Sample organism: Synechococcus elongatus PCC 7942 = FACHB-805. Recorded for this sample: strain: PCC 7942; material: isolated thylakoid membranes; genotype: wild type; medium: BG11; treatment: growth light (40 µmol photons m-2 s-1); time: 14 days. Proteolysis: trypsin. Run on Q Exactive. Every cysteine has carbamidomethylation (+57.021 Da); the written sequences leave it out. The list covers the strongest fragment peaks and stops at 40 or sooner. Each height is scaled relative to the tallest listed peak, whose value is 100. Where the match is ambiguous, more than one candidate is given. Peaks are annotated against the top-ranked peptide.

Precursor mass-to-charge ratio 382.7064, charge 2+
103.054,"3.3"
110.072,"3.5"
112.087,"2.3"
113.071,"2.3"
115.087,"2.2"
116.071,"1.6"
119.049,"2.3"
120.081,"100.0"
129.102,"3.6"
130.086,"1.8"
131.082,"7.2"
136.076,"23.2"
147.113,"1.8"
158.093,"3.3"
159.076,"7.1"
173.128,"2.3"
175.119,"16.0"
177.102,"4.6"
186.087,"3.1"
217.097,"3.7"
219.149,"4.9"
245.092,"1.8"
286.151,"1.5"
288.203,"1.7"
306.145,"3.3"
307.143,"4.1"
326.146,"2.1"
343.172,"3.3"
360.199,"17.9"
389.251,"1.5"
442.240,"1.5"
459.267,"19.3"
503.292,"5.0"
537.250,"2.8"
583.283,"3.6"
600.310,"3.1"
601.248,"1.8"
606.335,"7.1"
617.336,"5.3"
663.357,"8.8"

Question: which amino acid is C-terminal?
Arginine, symbol R.

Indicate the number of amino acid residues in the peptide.
It contains 7 residues.

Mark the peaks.
y1 +R 175.119, y3 +GQ 360.199, y4 +V 459.267, y5 +F 606.335, y6 +G 663.357, b2 +TG 159.076, b3 +F 306.145, y1-NH3 158.093, y2-NH3 286.151, y3-NH3 343.172, y4-NH3 442.240, a2 131.082, int GQ 186.087, imm(R-NH3) 112.087, imm(F) 120.081

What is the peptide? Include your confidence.
TGFVGQR
P(correct): 99%

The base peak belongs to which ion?
The ion imm(F) gives the peak at m/z 120.081; it corresponds to the immonium ion of phenylalanine.

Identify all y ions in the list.
y1, y3, y4, y5 and y6.